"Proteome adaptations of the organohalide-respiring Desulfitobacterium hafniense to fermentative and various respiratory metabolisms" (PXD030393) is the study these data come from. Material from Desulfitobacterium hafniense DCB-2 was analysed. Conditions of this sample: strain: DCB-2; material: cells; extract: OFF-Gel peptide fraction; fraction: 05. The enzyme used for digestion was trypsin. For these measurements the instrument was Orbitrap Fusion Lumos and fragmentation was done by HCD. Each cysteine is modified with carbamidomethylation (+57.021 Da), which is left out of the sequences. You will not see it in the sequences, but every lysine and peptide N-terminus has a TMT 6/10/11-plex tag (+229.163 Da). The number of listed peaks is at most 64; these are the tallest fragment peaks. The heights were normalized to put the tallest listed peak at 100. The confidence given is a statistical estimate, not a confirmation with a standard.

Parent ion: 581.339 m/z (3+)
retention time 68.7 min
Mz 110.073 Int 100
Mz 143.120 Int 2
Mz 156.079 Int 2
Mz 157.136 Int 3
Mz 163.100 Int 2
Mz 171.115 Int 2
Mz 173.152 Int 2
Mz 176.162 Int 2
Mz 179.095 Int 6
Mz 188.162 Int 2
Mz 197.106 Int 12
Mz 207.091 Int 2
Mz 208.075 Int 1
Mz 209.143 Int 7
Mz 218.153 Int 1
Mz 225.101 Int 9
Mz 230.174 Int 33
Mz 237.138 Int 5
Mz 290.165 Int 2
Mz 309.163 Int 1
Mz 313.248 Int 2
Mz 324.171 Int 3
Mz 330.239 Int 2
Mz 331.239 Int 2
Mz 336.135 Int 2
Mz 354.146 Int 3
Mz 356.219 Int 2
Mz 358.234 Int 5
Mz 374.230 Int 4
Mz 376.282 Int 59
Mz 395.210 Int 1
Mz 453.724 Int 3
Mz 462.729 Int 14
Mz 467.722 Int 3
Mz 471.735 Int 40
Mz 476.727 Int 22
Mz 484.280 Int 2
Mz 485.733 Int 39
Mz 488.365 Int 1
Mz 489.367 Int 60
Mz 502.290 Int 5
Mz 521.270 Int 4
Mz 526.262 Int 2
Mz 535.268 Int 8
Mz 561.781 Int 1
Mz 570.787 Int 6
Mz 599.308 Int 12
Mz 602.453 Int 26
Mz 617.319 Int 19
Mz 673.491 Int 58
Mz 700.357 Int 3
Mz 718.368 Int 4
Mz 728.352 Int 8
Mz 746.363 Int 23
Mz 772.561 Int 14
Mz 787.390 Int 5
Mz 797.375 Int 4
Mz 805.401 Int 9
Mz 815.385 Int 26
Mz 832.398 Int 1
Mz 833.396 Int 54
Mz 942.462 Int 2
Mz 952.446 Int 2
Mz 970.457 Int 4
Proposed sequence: unidentified